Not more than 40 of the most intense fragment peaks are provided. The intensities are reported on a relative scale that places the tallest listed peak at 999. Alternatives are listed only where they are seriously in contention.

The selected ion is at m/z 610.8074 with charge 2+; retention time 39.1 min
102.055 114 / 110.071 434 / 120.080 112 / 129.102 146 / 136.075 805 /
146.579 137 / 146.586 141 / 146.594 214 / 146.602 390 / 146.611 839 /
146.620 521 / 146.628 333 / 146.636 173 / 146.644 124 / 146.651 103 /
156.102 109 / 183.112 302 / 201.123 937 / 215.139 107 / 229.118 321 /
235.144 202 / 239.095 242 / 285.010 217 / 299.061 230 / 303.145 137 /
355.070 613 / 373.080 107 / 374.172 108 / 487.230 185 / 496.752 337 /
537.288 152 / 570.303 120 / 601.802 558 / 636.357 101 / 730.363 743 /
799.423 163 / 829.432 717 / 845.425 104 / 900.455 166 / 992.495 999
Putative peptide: EVYVSRPSHF
P(correct): 0.99
Modifications: none; Chemical formula: C56H81N15O16; Theoretical neutral mass: 1219.5986 Da; Intensity explained: 53%; Backbone bonds with an ion: 5 of 9; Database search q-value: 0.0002; Protein: Signal transducer and activator of transcription 2 (STAT2, P52630); Species: Homo sapiens
Labelled peaks: 102.055 -> a1; 110.071 -> Imm-H; 120.080 -> Imm-F; 136.075 -> Imm-Y; 201.123 -> a2; 229.118 -> b2; 303.145 -> y2; 374.172 -> b3-H2O; 487.230 -> y4; 496.752 -> y8++; 601.802 -> precursor-H2O++; 730.363 -> y6; 829.432 -> y7; 900.455 -> b8-H2O; 992.495 -> y8

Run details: Species sampled: Homo sapiens. Conditions of this sample: run type: fraction series; strain: SK-N-MC expressing HLA-A*02:01; material: cells; health: Ewing sarcoma; treatment: interferon gamma; dose: 100 IU/mL; time: 24 h; extract: HLA class I peptides (bb7.2 immunoprecipitation); fraction: 5. No protease step here; the peptides were measured undigested. Mass spectrometer: Orbitrap Fusion. Fragmentation method: HCD.